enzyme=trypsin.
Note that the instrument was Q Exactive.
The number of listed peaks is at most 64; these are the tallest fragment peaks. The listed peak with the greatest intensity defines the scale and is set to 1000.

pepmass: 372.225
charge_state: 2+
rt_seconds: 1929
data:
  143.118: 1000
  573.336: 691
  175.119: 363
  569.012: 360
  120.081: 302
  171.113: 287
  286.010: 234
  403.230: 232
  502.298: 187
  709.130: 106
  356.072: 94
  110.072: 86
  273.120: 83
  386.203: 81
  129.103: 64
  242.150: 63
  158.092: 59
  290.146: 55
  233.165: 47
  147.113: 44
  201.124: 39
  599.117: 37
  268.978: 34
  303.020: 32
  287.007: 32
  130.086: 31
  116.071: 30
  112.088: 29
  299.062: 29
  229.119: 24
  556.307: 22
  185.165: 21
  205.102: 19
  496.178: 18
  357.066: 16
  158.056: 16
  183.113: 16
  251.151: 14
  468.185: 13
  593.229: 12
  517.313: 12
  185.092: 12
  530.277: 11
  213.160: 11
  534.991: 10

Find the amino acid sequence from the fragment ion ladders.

The precursor appears at m/z 372.225 with charge 2+; its neutral mass is 742.435 Da.

With water plus a proton (19.018) as the starting point, the y ladder from the C-terminus reads:
y1 175.119: +156.101 = R
y2 290.146: +115.027 = D
y3 403.230: +113.084 = L/I
y4 502.298: +99.068 = V
y5 573.336: +71.038 = A
How far from the last y ion to MH+? 170.11 = a gap that may be A + V, or G + L/I (this step gives no order)

Here is the b series, read from the N-terminus and starting from a proton (1.007):
b2 171.113: +170.106 = a gap that may be A + V, or G + L/I (this step gives no order)
b3 242.150: +71.037 = A

Reading, N- to C-terminus: {170.106}AVLDR (unresolved stretches are given as masses). Leu and Ile weigh the same, so both are written L.

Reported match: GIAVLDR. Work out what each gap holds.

Gap 170.106 -> GI (170.106)
Calculated mass 742.434 Da; observed 742.435 Da.

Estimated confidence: high, 99%
Matched peaks: 175.119 -> y(1); 290.146 -> y(2); 403.230 -> y(3); 502.298 -> y(4); 573.336 -> y(5); 171.113 -> b(2); 242.150 -> b(3); 158.092 -> y(1)-NH3; 273.120 -> y(2)-NH3; 386.203 -> y(3)-NH3; 556.307 -> y(5)-NH3; 143.118 -> a(2); 185.165 -> int. VL-CO; 201.124 -> int. LD-CO; 213.160 -> int. VL; 229.119 -> int. LD; 112.088 -> immonium R-NH3